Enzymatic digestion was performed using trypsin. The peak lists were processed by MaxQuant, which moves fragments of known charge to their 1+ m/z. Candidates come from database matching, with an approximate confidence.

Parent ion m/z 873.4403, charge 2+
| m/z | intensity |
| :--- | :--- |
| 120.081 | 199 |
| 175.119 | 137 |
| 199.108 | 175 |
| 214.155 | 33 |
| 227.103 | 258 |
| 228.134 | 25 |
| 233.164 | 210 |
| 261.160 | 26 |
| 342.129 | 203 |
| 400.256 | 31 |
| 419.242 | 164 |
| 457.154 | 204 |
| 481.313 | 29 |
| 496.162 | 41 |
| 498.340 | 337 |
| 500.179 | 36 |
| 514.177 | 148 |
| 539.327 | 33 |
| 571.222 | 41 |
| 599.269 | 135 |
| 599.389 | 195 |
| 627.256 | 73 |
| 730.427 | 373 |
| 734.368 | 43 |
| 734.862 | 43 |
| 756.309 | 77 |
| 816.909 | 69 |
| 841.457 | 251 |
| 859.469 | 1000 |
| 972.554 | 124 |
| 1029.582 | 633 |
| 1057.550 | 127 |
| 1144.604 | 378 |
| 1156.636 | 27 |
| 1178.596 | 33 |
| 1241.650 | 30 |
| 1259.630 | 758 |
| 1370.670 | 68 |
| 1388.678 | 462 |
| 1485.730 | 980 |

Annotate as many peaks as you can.
175.119 (y1), 498.340 (y4), 599.389 (y5), 730.427 (y6), 859.469 (y7), 972.554 (y8), 1029.582 (y9), 1144.604 (y10), 1259.630 (y11), 1388.678 (y12), 1485.730 (y13), 816.909 (y14^2), 261.160 (b2), 481.313 (y4-17), 841.457 (y7-18), 1370.670 (y12-18), 734.368 (y13-18^2), 734.862 (y13-17^2), 233.164 (a2), 199.108 (internal TP), 227.103 (internal PE), 342.129 (internal PED), 457.154 (internal PEDD), 514.177 (internal PEDDG), 120.081 (F immonium)

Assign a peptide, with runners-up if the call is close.
1. LFPEDDGIEMTPILR	secure, 99%

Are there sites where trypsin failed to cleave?
None present.